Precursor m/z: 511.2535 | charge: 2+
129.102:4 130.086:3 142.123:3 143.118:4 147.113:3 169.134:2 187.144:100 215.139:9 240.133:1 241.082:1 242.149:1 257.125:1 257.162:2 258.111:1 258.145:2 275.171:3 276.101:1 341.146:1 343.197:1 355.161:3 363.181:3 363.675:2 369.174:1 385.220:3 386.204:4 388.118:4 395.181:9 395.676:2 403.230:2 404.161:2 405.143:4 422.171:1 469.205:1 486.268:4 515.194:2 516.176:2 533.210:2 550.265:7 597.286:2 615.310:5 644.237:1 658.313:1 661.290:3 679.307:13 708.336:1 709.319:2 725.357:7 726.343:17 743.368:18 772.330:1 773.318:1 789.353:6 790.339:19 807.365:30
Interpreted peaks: 147.113 -> y1 +K | 275.171 -> y2 +Q | 403.230 -> y3 +Q | 550.265 -> y4 +M(ox) | 679.307 -> y5 +E | 807.365 -> y6 +Q | 215.139 -> b2 +TI | 343.197 -> b3 +Q | 129.102 -> y1-H2O | 130.086 -> y1-NH3 | 257.162 -> y2-H2O | 258.145 -> y2-NH3 | 385.220 -> y3-H2O | 386.204 -> y3-NH3 | 486.268 -> y4-CH4SO | 615.310 -> y5-CH4SO | 661.290 -> y5-H2O | 743.368 -> y6-CH4SO | 789.353 -> y6-H2O | 790.339 -> y6-NH3 | 395.181 -> y6-H2O²⁺ | 395.676 -> y6-NH3²⁺ | 187.144 -> a2 | 242.149 -> internal IQ | 257.125 -> internal QQ | 258.111 -> internal QE | 276.101 -> internal M(ox)Q | 404.161 -> internal M(ox)QQ | 405.143 -> internal QEM(ox)
Call: TIQEM(ox)QQK (99%)
Explained intensity: 79% | Bonds covered: 6 of 7 | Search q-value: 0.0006 | Observed mass: 1020.492 Da | Residues whose order the peaks leave open: T1-I2

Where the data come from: The analysed material came from Homo sapiens. Experimental condition: material: kidney allograft glomeruli (laser-microdissected, FFPE). Protease used: trypsin. The experiment used Q Exactive as its mass spectrometer.